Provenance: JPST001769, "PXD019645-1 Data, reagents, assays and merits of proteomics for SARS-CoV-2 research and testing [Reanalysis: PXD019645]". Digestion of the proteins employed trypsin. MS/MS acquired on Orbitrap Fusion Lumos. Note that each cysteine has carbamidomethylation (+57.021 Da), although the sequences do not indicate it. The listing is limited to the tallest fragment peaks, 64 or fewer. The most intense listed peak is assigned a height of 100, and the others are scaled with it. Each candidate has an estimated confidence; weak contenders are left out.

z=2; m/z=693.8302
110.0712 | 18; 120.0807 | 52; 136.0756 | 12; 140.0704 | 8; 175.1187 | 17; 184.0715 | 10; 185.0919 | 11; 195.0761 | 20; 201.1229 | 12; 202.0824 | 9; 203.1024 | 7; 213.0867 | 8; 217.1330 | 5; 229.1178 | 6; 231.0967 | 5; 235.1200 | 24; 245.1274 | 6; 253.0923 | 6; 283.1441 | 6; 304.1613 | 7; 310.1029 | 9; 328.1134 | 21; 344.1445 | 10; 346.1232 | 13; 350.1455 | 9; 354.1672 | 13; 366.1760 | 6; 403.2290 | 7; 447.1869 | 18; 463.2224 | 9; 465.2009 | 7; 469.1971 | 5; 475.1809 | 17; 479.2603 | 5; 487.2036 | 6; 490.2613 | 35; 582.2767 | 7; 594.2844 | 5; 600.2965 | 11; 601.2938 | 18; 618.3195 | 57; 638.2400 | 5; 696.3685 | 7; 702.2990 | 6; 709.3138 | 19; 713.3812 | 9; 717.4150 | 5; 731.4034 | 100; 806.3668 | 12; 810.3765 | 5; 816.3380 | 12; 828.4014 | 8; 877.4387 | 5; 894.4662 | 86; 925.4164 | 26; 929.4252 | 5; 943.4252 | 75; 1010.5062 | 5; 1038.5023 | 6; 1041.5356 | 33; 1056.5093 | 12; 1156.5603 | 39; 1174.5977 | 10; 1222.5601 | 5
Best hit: ETDFYLQSVER - 0.99
Modifications: none
Chemical formula: C61H91N15O22
Precursor error: -0.3 ppm
Measured neutral mass: 1385.646 Da
Residues whose order the peaks leave open: E1-T2
Marked peaks:
| m/z | ion |
|---|---|
| 175.1187 | y1 |
| 304.1613 | y2 |
| 403.2290 | y3 |
| 490.2613 | y4 |
| 618.3195 | y5 |
| 731.4034 | y6 |
| 894.4662 | y7 |
| 1041.5356 | y8 |
| 1156.5603 | y9 |
| 231.0967 | b2 |
| 346.1232 | b3 |
| 601.2938 | y5-NH3 |
| 877.4387 | y7-NH3 |
| 213.0867 | b2-H2O |
| 328.1134 | b3-H2O |
| 475.1809 | b4-H2O |
| 638.2400 | b5-H2O |
| 203.1024 | a2 |
| 201.1229 | VE-CO internal |
| 229.1178 | VE internal |
| 120.0807 | F immonium |
| 136.0756 | Y immonium |